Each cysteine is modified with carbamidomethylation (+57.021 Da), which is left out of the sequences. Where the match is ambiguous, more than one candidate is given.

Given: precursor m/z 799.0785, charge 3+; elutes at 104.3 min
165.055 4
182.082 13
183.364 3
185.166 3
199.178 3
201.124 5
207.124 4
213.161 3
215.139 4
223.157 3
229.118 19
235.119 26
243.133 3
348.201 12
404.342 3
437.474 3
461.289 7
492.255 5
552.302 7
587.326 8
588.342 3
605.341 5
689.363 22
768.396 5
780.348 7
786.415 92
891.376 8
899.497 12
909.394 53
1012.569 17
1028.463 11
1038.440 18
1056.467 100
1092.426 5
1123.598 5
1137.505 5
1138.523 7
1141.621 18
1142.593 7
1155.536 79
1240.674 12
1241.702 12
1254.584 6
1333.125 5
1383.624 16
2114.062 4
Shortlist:
#1 EILHDGDEFVVEILPHIGSLY [tentative]
#2 ELLHDGDEFVVEILPHIGSLY [tentative]
The I/L forms fit the peaks equally well.
Measured neutral mass: 2394.214 Da
Explained peaks for the first candidate:
165.055 4 none
182.082 13 y1+
183.364 3 none
185.166 3 none
199.178 3 none
201.124 5 internal-SL
207.124 4 internal-PH-CO
213.161 3 none
215.139 4 a2+
223.157 3 none
229.118 19 internal-VE
235.119 26 internal-PH
243.133 3 b2+
348.201 12 internal-LPH
404.342 3 none
437.474 3 none
461.289 7 internal-ILPH
492.255 5 internal-PHIGS
552.302 7 y5+
587.326 8 none
588.342 3 none
605.341 5 internal-PHIGSL
689.363 22 y6+
768.396 5 y7-H2O+
780.348 7 b7+
786.415 92 y7+
891.376 8 b8-H2O+
899.497 12 y8+
909.394 53 b8+
1012.569 17 y9+
1028.463 11 a9+
1038.440 18 b9-H2O+
1056.467 100 b9+
1092.426 5 none
1123.598 5 y10-H2O+
1137.505 5 b10-H2O+
1138.523 7 none
1141.621 18 y10+
1142.593 7 none
1155.536 79 b10+
1240.674 12 y11+
1241.702 12 none
1254.584 6 b11+
1333.125 5 none
1383.624 16 b12+
2114.062 4 none

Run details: The origin of the sample is Sordaria macrospora. Sample details: strain: R19027 (wild type); genotype: wild type; genome: PRJNA391581; material: mycelium; time: 7 days; medium: BMM liquid medium; method: trypsin digestion, pH 8. Protease for the digest: trypsin.